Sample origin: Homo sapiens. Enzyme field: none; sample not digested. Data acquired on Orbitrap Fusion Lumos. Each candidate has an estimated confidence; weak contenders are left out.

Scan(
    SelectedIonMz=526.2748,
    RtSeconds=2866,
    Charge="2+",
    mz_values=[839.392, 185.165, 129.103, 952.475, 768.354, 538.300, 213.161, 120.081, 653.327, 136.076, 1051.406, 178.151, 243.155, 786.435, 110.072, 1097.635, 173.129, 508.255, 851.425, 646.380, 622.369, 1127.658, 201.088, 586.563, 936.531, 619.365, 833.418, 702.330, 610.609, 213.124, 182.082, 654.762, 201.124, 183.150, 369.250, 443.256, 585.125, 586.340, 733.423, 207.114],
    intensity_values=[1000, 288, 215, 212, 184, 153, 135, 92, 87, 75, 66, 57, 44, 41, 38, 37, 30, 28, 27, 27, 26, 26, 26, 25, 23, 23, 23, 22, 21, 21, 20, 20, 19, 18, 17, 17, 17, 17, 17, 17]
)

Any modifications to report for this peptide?
Modifications to report: none.

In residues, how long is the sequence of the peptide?
9 residues in total.

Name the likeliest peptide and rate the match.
{"VLADDYRTV": 0.99}

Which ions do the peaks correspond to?
immonium Y 136.076 | a2 185.165 | y2-H2O 201.124 | b2 213.161 | y4 538.300 | y5 653.327 | y6 768.354 | b7 833.418 | y7 839.392 | y8 952.475

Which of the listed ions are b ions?
b2 and b7.